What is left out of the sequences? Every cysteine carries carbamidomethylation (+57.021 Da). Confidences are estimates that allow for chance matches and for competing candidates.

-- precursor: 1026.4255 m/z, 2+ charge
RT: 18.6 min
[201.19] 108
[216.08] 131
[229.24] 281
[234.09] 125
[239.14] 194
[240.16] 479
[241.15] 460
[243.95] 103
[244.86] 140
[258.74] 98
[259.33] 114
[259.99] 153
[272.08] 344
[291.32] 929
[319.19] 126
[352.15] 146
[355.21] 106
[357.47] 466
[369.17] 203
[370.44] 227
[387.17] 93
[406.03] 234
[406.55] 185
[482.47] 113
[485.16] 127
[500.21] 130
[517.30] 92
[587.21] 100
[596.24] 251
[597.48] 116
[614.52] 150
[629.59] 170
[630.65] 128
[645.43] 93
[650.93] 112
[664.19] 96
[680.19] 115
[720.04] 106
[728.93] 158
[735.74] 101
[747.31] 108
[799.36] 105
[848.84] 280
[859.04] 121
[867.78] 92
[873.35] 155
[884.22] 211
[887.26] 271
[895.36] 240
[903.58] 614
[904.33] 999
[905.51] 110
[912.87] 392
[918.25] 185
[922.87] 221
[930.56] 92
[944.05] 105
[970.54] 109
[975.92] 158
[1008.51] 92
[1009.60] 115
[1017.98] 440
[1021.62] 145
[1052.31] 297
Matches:
* LDQKEEEEEEEEEDGSK, confident, 99%
Monoisotopic mass: 2050.8338 Da; Bonds covered: 5 of 16; Organism: Mus musculus; Observed mass: 2050.836 Da; Stretches of unproven order: L1-D2, K4-E5, E6-D14, S16-K17
Peak labels: a_2 201.19; b_2 229.24; y_2 234.09; y_3 291.32; b_3 357.47; b_5 614.52; y_12^2+ 720.04

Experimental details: The sample comes from Mus musculus. Sample details: material: oncogene-expressing (E1A, HRas G12V) mouse embryonic fibroblasts; genotype: Rnf144b knockdown (shRNA); medium: DMEM with 10% FBS. Proteins were subjected to digestion with trypsin. Acquired on Orbitrap Eclipse with HCD. The fragment scans are low resolution (about ±0.5 m/z).